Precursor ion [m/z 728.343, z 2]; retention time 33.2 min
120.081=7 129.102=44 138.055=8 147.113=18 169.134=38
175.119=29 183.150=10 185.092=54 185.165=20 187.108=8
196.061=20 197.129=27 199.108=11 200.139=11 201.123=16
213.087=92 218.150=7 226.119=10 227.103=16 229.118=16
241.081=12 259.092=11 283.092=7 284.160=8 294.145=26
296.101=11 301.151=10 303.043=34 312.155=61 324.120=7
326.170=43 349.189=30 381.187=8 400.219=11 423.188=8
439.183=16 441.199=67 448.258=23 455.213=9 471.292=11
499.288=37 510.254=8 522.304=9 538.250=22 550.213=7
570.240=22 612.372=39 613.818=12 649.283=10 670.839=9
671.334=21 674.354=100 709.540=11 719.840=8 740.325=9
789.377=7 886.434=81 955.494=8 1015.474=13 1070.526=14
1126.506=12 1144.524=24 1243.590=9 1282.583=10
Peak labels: 147.113 (y1 +K) | 218.150 (y2 +A) | 349.189 (y3 +M) | 448.258 (y4 +V) | 674.354 (y6 +PE) | 789.377 (y7 +D) | 886.434 (y8 +P) | 1015.474 (y9 +E) | 1144.524 (y10 +E) | 1243.590 (y11 +V) | 213.087 (b2 +DP) | 312.155 (b3 +V) | 441.199 (b4 +E) | 570.240 (b5 +E) | 129.102 (y1-H2O) | 200.139 (y2-H2O) | 201.123 (y2-NH3) | 1126.506 (y10-H2O) | 294.145 (b3-H2O) | 423.188 (b4-H2O) | 649.283 (b6-H2O) | 185.092 (a2) | 284.160 (a3) | 169.134 (internal-PV-CO) | 197.129 (internal-PV) | 199.108 (internal-EP-CO) | 227.103 (internal-EP) | 229.118 (internal-VE) | 241.081 (internal-EE-H2O) | 259.092 (internal-EE) | 326.170 (internal-PVE) | 439.183 (internal-EPDP) | 455.213 (internal-PVEE) | 538.250 (internal-PDPEV)
Top hit: DPVEEPDPEVMAK
Estimated probability: 0.99
Modifications: none; Formula: C62H98N14O24S; Theoretical neutral mass: 1454.6599 Da; Matched intensity: 70%; Cleavages seen: 10 of 12; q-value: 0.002; Organism: Homo sapiens; Neutral mass: 1454.671 Da; Specificity: one end was not made by the enzyme; Residues whose order the peaks leave open: D1-P2, P8-E9

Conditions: Sample organism: Homo sapiens. Conditions of this sample: material: organoid conditioned medium; treatment: forskolin; dose: 10 µM; time: 24 h secretion after 5 days differentiation; extract: 10 kDa filtrate, endogenous peptides. Proteolysis: trypsin. Acquisition details: instrument Q Exactive HF, fragmentation HCD.